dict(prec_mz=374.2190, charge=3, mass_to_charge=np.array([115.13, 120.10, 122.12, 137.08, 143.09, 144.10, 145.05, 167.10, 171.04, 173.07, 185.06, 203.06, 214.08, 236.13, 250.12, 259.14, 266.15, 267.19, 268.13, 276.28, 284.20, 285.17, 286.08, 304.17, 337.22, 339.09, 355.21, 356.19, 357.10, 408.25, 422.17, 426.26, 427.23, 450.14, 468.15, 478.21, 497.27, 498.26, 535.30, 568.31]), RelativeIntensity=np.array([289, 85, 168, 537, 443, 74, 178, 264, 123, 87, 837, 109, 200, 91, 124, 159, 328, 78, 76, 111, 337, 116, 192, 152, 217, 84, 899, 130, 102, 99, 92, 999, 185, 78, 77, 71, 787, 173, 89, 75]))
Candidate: LK[Label:13C(6)15N(2)]SDTAAAAVR[Label:13C(6)15N(4)] (0.99)
Monoisotopic mass: 1119.6367 Da; Source protein: Ubiquitin-like modifier-activating enzyme 1 (UBA1, P22314); Protein positions: 527-537; Species: Homo sapiens
Fragment annotation:
ion	m/z
y(4)	426.26
y(3)	355.21
y(1)	185.06
y(5)	497.27
y(2)	284.20
y(2)-H2O	266.15
y(1)-H2O	167.10
b(3)	337.22
y(4) 13C	427.23
y(5) 13C	498.26
y(3) 13C	356.19
b(2)	250.12
y(4)-H2O	408.25
b(5)-H2O	535.30
y(6)	568.31

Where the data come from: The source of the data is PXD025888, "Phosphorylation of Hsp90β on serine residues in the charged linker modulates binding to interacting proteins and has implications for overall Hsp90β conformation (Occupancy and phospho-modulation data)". The sample was taken from Homo sapiens. Instrument of acquisition: Orbitrap Fusion. MS2 resolution: low (0.5 m/z tolerance).